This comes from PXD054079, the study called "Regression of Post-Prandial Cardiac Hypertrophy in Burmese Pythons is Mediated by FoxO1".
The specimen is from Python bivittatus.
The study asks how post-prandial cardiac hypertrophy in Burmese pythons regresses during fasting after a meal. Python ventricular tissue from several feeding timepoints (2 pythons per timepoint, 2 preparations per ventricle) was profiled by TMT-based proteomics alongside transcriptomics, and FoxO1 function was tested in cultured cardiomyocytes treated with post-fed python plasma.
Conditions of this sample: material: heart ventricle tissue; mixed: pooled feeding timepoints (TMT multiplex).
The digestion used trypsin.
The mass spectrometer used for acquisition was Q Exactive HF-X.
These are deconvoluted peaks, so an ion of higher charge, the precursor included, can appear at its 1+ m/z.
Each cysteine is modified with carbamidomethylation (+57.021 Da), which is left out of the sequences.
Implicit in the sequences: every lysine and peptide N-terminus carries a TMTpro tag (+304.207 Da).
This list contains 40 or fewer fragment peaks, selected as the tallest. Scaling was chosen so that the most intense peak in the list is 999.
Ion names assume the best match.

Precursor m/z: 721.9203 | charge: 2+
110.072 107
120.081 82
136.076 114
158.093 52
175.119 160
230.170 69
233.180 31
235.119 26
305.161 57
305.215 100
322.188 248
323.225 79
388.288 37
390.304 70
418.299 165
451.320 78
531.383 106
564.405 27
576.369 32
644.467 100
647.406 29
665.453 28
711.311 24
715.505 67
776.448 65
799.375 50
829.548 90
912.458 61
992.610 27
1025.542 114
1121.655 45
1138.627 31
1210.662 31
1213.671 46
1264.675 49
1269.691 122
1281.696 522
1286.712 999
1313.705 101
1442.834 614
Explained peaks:
* 175.119 = y1+
* 322.188 = y2+
* 799.375 = y6+
* 912.458 = y7+
* 1025.542 = y8+
* 418.299 = b1+
* 531.383 = b2+
* 644.467 = b3+
* 715.505 = b4+
* 829.548 = b5+
* 992.610 = b6+
* 1121.655 = b7+
* 158.093 = y1-NH3+
* 305.161 = y2-NH3+
* 711.311 = y5-NH3+
* 390.304 = a1+
* 1442.834 = precursor+
* 120.081 = immonium F
* 136.076 = immonium Y
* 305.215 = intact tag
First choice: LLLANYEFR, secure, 99%
Modified residues: only the fixed ones
Elemental formula: C62[13C]7H108N14[15N]2O17
Calculated monoisotopic mass: 1441.8254 Da
Matched intensity: 48%
Bonds covered: 8 of 8
Source protein: M-AAA protease-interacting protein 1, mitochondrial (MAIP1, A0A9F2R0G7)
Location: 184-192
Taxon: Python bivittatus
Neutral mass: 1441.826 Da